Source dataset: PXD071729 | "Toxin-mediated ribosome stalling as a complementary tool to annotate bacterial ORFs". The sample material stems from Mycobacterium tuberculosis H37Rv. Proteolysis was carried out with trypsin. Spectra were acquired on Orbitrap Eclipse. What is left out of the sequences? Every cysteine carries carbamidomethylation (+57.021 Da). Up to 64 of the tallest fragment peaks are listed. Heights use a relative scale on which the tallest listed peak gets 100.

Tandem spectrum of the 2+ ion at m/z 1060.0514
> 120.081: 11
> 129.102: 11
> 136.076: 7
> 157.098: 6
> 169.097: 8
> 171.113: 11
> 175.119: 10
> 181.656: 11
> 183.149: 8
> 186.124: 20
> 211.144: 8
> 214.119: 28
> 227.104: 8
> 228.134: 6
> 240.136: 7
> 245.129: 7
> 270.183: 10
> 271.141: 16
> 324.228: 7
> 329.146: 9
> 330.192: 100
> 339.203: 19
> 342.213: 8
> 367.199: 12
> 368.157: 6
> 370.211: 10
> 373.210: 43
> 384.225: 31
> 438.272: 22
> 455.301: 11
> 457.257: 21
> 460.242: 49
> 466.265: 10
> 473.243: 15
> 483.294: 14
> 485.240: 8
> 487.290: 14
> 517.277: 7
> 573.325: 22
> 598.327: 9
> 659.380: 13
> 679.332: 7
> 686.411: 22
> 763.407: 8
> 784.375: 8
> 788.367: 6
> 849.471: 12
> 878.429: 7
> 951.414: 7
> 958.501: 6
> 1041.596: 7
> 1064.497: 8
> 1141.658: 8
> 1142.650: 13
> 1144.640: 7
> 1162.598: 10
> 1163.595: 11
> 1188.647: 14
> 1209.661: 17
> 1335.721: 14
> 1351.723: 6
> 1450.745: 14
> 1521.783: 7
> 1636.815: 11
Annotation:
| m/z | ion |
|---|---|
| 373.210 | y3 |
| 460.242 | y4 |
| 573.325 | y5 |
| 686.411 | y6 |
| 849.471 | y7 |
| 1188.647 | y10 |
| 1335.721 | y11 |
| 1450.745 | y12 |
| 1521.783 | y13 |
| 1636.815 | y14 |
| 171.113 | b2 |
| 270.183 | b3 |
| 384.225 | b4 |
| 483.294 | b5 |
| 598.327 | b6 |
| 784.375 | b8 |
| 129.102 | y1-H2O |
| 1041.596 | y9-H2O |
| 367.199 | b4-NH3 |
| 466.265 | b5-NH3 |
| 455.301 | a5 |
| 271.141 | int(GVN) |
| 329.146 | int(NVD) |
| 370.211 | int(GVNV) |
| 487.290 | int(PLYI) |
| 120.081 | imm(F) |
| 136.076 | imm(Y) |
Call: LGVNVDADFEPLYIISPEK
Conf.: very strong
Modified residues: none; Monoisotopic mass: 2118.0885 Da; Intensity explained: 46%; Bonds covered: 13 of 18; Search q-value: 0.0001; Order not fixed by the main ion series: L1-G2, E10-L12, P17-K19